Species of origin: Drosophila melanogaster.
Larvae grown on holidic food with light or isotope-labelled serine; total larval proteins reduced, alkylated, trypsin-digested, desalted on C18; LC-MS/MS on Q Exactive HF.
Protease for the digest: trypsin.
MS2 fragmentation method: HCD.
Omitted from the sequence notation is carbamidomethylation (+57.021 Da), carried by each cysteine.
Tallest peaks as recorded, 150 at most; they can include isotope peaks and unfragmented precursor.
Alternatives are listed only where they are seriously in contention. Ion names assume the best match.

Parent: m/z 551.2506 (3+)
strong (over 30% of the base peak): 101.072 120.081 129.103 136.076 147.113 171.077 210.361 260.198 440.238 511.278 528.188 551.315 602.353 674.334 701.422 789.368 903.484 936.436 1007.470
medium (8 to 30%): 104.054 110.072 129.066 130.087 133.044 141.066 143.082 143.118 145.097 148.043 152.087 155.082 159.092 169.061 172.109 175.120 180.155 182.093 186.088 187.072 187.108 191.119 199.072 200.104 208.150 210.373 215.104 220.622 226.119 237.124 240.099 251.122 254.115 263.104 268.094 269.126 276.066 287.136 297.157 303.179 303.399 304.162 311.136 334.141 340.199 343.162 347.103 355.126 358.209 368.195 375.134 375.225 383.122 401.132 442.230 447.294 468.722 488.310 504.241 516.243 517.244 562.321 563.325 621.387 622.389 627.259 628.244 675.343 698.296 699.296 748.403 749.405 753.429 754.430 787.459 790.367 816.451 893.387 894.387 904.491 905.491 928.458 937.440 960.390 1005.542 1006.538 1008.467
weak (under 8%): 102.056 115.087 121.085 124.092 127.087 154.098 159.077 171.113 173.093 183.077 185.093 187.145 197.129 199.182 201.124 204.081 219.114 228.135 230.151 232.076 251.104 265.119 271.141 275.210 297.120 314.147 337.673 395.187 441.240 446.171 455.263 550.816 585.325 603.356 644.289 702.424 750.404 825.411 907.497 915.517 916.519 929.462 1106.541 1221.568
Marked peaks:
y1: 175.120
y2: 303.179
y3: 440.238
y3++: 220.622
y4: 511.278
y5: 674.334
y5++: 337.673
y6: 789.368
y6++: 395.187
y7: 936.436
y7++: 468.722
y8: 1007.470
y8++: 504.241
y9: 1106.541
y10: 1221.568
b2: 200.104
b3: 271.141
b2-H2O: 182.093
b2-NH3: 183.077
b3-NH3: 254.115
b5-H2O: 528.188
b6-H2O: 627.259
b6-NH3: 628.244
b7-H2O: 698.296
b9-H2O: 960.390
a1: 101.072
a2: 172.109
int AFD: 334.141
int ACD: 347.103
int CDV: 375.134
int ACDV: 446.171
imm H: 110.072
imm F: 120.081
imm C(cam): 133.044
imm Y: 136.076
imm F isotope: 121.085
y3 isotope: 441.240
y5 isotope: 675.343
b7-H2O isotope: 699.296
y6 isotope: 790.367
y7 isotope: 937.440
y8 isotope: 1008.467
Sequence: QAACDVAFDYAHQR (prob. 99%)
Error: +5.5 ppm
Intensity explained: 37%
Bond coverage: 12 of 13
Source protein: Isovaleryl-CoA dehydrogenase, mitochondrial (Ivd, Q9VSL9)
Observed mass: 1650.730 Da
Termini: one end was not made by the enzyme
Residues the ladder does not order: Q1-A2